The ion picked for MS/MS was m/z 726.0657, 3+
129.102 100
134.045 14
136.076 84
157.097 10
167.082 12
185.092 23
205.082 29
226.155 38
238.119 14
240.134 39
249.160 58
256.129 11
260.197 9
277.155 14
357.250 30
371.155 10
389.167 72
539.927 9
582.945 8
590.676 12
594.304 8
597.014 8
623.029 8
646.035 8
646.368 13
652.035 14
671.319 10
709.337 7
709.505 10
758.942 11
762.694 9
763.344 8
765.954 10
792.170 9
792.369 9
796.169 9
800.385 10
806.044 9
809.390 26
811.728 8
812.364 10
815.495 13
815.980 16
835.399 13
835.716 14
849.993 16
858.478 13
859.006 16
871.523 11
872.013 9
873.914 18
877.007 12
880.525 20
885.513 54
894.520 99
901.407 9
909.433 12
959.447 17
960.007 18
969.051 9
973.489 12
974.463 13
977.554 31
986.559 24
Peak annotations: 134.045 [y1], 185.092 [b4-NH3²⁺], 205.082 [y2], 238.119 [internal SAP-H2O], 240.134 [b2-H2O], 256.129 [internal SAP], 371.155 [y4-H2O], 389.167 [y4], 594.304 [b6], 758.942 [b15²⁺], 815.495 [b16²⁺], 849.993 [b17-H2O²⁺], 859.006 [b17²⁺], 885.513 [b18-H2O²⁺], 894.520 [b18²⁺], 977.554 [b20-H2O²⁺], 986.559 [b20²⁺]
Proposed sequence: EKAGAHLQGGAKRVIISAPSAD (0.90)
Mods: none; Formula: C93H158N30O30; Mass error: -0.3 ppm; Bond coverage: 7 of 21; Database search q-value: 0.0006

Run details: Species listed for the study: Escherichia coli and Homo sapiens. Sample details: strain: A549; material: cells. Digestion enzyme: none used. How were the spectra acquired? On Orbitrap Exploris 480, using HCD.